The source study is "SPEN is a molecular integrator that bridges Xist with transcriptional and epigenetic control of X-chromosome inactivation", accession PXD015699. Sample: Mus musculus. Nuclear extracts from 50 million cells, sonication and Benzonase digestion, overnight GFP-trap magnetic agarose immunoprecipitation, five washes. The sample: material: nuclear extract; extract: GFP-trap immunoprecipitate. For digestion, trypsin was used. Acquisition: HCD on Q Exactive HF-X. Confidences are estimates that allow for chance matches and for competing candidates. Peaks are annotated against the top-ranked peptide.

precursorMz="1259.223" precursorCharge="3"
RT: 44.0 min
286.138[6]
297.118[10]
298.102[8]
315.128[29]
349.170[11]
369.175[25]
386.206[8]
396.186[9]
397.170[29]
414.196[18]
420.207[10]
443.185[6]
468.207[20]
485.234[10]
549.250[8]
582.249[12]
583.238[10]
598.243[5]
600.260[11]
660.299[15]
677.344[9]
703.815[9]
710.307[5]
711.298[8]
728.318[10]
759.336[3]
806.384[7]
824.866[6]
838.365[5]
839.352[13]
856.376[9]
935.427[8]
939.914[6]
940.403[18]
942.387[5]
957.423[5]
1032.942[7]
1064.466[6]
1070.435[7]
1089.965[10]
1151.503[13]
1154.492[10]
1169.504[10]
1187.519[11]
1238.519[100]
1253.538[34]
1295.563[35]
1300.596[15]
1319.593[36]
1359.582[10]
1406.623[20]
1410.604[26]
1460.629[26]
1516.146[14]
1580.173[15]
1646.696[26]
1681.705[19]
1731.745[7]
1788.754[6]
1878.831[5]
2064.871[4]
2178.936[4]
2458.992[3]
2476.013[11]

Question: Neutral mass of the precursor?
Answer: 3774.647 Da; that is (m/z − 1.00728) times 3.

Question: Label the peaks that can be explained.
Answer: [(286.138, "internal ADV"), (297.118, "b3-H2O"), (298.102, "b3-NH3"), (315.128, "b3"), (349.170, "y3"), (396.186, "b4-H2O"), (397.170, "b4-NH3"), (414.196, "b4"), (420.207, "y4"), (443.185, "internal ADQQ"), (468.207, "b5-NH3"), (485.234, "b5"), (549.250, "y5"), (582.249, "b6-H2O"), (583.238, "b6-NH3"), (598.243, "internal PAENGE"), (600.260, "b6"), (660.299, "y12(2+)"), (677.344, "y6"), (703.815, "y13(2+)"), (710.307, "b7-H2O"), (711.298, "b7-NH3"), (728.318, "b7"), (759.336, "y14-NH3(2+)"), (806.384, "y7"), (824.866, "y15(2+)"), (838.365, "b8-H2O"), (839.352, "b8-NH3"), (856.376, "b8"), (935.427, "y8"), (939.914, "y17(2+)"), (940.403, "b9-NH3"), (957.423, "b9"), (1032.942, "y19(2+)"), (1064.466, "y9"), (1089.965, "y20(2+)"), (1151.503, "y10"), (1154.492, "y21(2+)"), (1169.504, "b11-H2O"), (1187.519, "b11"), (1238.519, "y23(2+)"), (1253.538, "precursor-NH3(3+)"), (1300.596, "b12"), (1319.593, "y12"), (1359.582, "y25(2+)"), (1406.623, "y13"), (1460.629, "y27(2+)"), (1516.146, "y28-NH3(2+)"), (1580.173, "y29-NH3(2+)"), (2064.871, "y19"), (2178.936, "y20")]

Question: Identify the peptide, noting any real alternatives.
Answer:
1) QADVADQQTTELPAENGETENQSPASEEEKEAKSD (99%)

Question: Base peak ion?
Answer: m/z 1238.519 is assigned as y23(2+), that is, the last 23 residues (PAENGETENQSPASEEEKEAKSD), charge 2+.

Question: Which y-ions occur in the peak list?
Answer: y3, y4, y5, y6, y7, y8, y9, y10, y12, y13, y15, y17, y19, y20, y21, y23, y25 and y27.